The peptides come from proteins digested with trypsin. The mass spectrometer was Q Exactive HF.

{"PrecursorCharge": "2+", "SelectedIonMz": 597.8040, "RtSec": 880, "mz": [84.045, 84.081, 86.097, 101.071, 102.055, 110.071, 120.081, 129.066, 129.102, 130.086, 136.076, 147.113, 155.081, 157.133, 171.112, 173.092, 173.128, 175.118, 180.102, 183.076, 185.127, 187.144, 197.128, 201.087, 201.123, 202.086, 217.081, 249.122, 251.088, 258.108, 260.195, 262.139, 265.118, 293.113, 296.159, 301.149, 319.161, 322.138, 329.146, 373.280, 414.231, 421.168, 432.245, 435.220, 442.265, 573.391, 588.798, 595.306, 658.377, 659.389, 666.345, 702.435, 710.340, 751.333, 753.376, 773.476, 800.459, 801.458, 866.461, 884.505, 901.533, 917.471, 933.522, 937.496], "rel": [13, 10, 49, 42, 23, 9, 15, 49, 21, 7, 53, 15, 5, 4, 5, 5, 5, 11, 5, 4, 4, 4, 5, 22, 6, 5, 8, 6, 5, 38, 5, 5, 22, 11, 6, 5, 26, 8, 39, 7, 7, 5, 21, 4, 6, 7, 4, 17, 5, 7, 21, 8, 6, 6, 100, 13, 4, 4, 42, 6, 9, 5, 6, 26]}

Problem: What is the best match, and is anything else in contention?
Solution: GAEAISAYLGDK
Probability correct: 99%

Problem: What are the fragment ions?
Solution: y7+ (753.376), imm(Y) (136.076), imm(L/I) (86.097), b2+ (129.066), y8+ (866.461), a2+ (101.071), b4+ (329.146), b3+ (258.108), y3+ (319.161), y9+ (937.496), imm(E) (102.055), int. AE (201.087), y4+ (432.245), y6+ (666.345), y1-H2O+ (129.102), y5+ (595.306), y1+ (147.113), imm(E-H2O) (84.045), imm(K-NH3) (84.081), int. SAY (322.138), y4-H2O+ (414.231), y1-NH3+ (130.086), int. IS (201.123), y3-H2O+ (301.149), int. AE-CO (173.092), y2+ (262.139), int. LG (171.112), int. IS-CO (173.128), p-H2O++ (588.798), int. AI-CO (157.133), int. ISAY (435.220), int. AE-H2O (183.076), int. AI (185.127)

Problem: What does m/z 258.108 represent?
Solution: m/z 258.108: b3+, the first 3 residues (GAE), charge 1+.

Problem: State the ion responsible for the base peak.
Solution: The identity of the m/z 753.376 peak is y7+: the last 7 residues (SAYLGDK), charge 1+.